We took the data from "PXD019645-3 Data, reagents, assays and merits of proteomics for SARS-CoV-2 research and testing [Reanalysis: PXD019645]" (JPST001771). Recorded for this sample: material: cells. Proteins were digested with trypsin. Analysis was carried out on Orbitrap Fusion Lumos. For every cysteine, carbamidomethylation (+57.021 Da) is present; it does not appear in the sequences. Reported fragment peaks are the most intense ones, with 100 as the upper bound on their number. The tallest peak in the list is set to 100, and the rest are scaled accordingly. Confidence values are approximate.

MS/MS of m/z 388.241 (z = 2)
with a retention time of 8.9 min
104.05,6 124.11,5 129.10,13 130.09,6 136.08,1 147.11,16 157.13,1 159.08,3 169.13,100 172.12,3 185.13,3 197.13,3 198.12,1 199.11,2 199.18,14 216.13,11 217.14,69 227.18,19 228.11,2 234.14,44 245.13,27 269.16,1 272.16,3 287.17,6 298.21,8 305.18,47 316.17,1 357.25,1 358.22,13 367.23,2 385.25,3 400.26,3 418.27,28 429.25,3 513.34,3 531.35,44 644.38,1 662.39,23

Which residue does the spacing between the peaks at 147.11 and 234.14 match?
Here the gap is 87.03, a match for serine (S) with its residue mass of 87.03.

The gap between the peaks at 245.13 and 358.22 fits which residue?
The separation is 113.09, consistent with leucine or isoleucine (L/I) at residue mass 113.08.

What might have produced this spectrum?
* LMLLASK - 99%

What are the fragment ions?
imm(M) (104.05); y(1)-H2O (129.10); y(1)-NH3 (130.09); y(1) (147.11); LA-CO internal (157.13); AS internal (159.08); LA internal (185.13); LL-CO internal (199.18); y(2)-H2O (216.13); a(2) (217.14); LL internal (227.18); y(2) (234.14); b(2) (245.13); LAS internal (272.16); y(3)-H2O (287.17); LLA internal (298.21); y(3) (305.18); b(3) (358.22); LLAS internal (385.25); y(4)-H2O (400.26); y(4) (418.27); MLLA internal (429.25); y(5)-H2O (513.34); y(5) (531.35); y(6)-H2O (644.38); y(6) (662.39)